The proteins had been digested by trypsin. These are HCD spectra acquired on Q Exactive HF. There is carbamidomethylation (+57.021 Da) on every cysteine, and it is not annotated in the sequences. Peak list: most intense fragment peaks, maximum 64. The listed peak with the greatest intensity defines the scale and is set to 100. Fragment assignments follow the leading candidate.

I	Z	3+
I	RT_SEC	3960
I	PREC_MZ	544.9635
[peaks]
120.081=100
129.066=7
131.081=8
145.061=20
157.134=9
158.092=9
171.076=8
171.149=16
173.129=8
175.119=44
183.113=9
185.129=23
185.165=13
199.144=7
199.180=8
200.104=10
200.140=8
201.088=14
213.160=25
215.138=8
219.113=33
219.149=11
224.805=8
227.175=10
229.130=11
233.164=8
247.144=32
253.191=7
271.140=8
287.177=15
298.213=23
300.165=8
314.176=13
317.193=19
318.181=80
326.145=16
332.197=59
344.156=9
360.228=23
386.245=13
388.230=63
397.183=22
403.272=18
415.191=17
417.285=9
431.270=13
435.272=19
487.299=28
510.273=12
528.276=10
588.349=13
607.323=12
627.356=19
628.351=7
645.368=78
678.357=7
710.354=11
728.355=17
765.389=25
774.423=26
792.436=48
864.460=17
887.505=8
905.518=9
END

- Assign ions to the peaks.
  {"immonium F": 120.081, "LFG internal": 318.181, "y7": 645.368, "y4": 388.230, "y8": 792.436, "y1": 175.119, "y5": 487.299, "y8-18": 774.423, "AI internal": 185.129, "b6-18": 397.183, "b2": 145.061, "y3": 317.193, "y7-18": 627.356, "b6": 415.191, "b9": 728.355, "b5-18": 326.145, "AE internal": 201.088, "y6": 588.349, "b7-18": 510.273, "y2-17": 229.130, "b9-18": 710.354, "AGA internal": 200.104, "b7": 528.276, "y1-17": 158.092, "AI-28 internal": 157.134, "b5": 344.156, "y9": 905.518, "y3-17": 300.165, "AGAA internal": 271.140, "y9-18": 887.505, "GA internal": 129.066}

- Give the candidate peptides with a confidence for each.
  1. SGAGAAIAELFGTVAAAR, secure

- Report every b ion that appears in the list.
  b2, b5, b6, b7 and b9.